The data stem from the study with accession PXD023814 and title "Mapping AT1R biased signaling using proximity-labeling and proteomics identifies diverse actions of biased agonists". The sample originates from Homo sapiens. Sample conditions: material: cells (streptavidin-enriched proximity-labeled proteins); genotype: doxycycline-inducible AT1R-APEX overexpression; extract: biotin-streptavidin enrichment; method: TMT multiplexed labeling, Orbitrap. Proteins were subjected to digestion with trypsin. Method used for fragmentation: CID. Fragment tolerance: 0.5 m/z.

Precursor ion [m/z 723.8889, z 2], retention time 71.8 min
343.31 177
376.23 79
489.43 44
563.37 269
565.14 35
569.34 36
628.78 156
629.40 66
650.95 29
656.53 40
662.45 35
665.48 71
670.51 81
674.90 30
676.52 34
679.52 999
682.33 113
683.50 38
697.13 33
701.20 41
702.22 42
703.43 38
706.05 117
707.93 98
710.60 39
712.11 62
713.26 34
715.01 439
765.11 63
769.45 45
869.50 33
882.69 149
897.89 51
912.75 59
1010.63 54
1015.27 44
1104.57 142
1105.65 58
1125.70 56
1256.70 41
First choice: (tmt)-IPEISIQDMTA
Confidence: secure, 99%
Runners-up: none found
PTMs: a TMT 6/10/11-plex tag on the N-terminus | Elemental formula: C60[13C]4H108N13[15N]O21S | Theoretical neutral mass: 1445.7639 Da | Precursor error: -0.4 ppm | Cleavages seen: 8 of 10 | Protein match: Filamin-A (FLNA, P21333) | Residues: 2166-2176 | Species: Homo sapiens | Precursor neutral mass: 1445.763 Da | Order not fixed by the main ion series: P2-E3, T10-A11
Ions assigned: 343.31 = b(1), 565.14 = y(5), 569.34 = b(3), 665.48 = b(4)-17, 682.33 = b(4), 683.50 = b(4) 13C, 715.01 = parent-18^2, 769.45 = b(5), 882.69 = b(6), 1010.63 = b(7), 1104.57 = y(10), 1105.65 = y(10) 13C, 1125.70 = b(8), 1256.70 = b(9)